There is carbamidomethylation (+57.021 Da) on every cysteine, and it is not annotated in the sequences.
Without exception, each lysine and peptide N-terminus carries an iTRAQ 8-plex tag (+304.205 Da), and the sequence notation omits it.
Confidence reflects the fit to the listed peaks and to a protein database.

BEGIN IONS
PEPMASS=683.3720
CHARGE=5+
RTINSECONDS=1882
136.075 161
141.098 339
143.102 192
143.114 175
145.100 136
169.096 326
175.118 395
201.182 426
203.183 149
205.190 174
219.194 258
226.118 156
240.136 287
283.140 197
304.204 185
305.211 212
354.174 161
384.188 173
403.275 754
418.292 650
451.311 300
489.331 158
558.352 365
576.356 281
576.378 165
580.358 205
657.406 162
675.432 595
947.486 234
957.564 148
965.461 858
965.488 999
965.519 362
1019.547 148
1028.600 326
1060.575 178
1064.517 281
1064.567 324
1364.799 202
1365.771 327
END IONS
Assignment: LASVPAGGAVAVSAAPGSAAPAAGSTPAAAEEK, fairly confident, 90%
Chemical formula: C134[13C]14H246N40[15N]2O49 | Mass error: -6.5 ppm | Share of listed intensity explained: 34% | Bond coverage: 9 of 32 | Precursor neutral mass: 3411.824 Da
Assigned peaks:
418.292,b1
675.432,b4
558.352,b3-H2O
1028.600,b9
451.311,y1
576.356,b3
305.211,tag ion
580.358,y2
283.140,int(PAGG)
384.188,int(PGSAA)
354.174,int(PAGGA)
489.331,b2
226.118,int(PAG)
957.564,b8
1019.547,y7

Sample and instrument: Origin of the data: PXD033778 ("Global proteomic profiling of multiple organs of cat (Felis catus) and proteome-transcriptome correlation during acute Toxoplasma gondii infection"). Sample species: Felis catus. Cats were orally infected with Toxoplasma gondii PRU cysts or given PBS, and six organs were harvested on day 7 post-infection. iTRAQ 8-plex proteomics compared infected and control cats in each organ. Recorded for this sample: time: 7 days post-infection. Protease: trypsin. Data were collected on TripleTOF 5600.